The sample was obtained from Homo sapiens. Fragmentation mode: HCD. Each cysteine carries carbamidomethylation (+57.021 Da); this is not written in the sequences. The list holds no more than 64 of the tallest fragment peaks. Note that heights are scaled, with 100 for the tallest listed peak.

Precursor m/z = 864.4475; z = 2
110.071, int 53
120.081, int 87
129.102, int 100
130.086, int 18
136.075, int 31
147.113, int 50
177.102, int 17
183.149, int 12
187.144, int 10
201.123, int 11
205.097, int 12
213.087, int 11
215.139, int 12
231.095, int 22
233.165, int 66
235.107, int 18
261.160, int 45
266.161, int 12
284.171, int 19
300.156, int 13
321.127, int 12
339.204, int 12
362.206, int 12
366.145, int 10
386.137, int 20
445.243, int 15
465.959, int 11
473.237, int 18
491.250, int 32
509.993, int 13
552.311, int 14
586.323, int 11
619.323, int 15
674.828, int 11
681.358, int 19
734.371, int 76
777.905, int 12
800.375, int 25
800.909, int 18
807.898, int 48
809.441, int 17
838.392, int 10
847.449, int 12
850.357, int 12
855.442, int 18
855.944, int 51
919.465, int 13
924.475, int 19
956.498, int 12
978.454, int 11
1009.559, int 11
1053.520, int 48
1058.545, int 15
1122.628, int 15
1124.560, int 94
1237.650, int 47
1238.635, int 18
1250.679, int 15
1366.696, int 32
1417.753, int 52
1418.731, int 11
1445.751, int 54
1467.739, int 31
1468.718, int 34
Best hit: LFTELAEDKENYKK - 0.99
Formula: C78H122N18O26
Calculated monoisotopic mass: 1726.8778 Da
Protein: Heat shock protein HSP 90-alpha (HSP90AA1, P07900)
Taxon: Homo sapiens
Neutral mass: 1726.880 Da
Residues whose order the peaks leave open: N11-K13
Labelled peaks: y1 at 147.11, y4 at 552.31, y5 at 681.36, y6 at 809.44, y7 at 924.48, y8 at 1053.52, y9 at 1124.56, y10 at 1237.65, y10^2+ at 619.32, y11 at 1366.70, y12 at 1467.74, y12^2+ at 734.37, y13^2+ at 807.90, b2 at 261.16, b3 at 362.21, b4 at 491.25, y1-18 at 129.10, y1-17 at 130.09, b4-18 at 473.24, b5-18 at 586.32, a2 at 233.17, precursor-18^2+ at 855.44, precursor-17^2+ at 855.94, int(TE-18) at 213.09, int(TE) at 231.10, imm F at 120.08, imm Y at 136.08